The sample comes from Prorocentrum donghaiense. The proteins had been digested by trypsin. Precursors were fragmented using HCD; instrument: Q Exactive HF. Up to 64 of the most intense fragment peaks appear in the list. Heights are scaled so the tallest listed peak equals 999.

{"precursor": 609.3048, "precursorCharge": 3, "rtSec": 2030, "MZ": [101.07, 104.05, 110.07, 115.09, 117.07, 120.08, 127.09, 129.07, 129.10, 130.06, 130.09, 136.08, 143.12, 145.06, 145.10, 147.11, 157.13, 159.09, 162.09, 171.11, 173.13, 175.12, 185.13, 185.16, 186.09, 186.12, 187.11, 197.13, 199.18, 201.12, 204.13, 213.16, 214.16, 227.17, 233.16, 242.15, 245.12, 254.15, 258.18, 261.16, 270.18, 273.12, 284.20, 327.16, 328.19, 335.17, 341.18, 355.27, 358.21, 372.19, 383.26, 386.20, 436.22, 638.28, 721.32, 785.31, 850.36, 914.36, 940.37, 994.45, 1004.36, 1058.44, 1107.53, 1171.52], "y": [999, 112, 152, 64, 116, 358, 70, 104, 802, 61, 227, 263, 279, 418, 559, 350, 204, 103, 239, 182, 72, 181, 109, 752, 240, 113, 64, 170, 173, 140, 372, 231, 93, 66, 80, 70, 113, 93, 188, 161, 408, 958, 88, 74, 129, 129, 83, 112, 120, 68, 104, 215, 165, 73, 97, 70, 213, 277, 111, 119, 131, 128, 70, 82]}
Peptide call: SGQIVGILKEM(+15.99)SDTM(+15.99)GK
Probability correct: 0.90
Not ruled out: none
PTMs: oxidation on M11 and oxidation on M15
Theoretical neutral mass: 1824.8961 Da
Error: -2.0 ppm
Bonds covered: 6 of 16
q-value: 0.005
Protein: Phage tail tape measure protein (PCOR1329_LOCUS15787, A0ABN9R484)
Protein positions: 46-62
Precursor neutral mass: 1824.893 Da
Residues whose order the peaks leave open: S1-G2, V5-L8, K9-M15
Labelled peaks: 147.11 y1 | 204.13 y2 | 1058.44 y9 | 145.06 b2 | 273.12 b3 | 386.20 b4 | 129.10 y1-18 | 130.09 y1-17 | 186.12 y2-18 | 187.11 y2-17 | 994.45 y9-64 | 1107.53 y10-64 | 117.07 a2 | 245.12 a3 | 358.21 a4 | 270.18 int IVG | 284.20 int GIL | 355.27 int ILK | 383.26 int IVGI | 101.07 Imm-Q | 104.05 Imm-M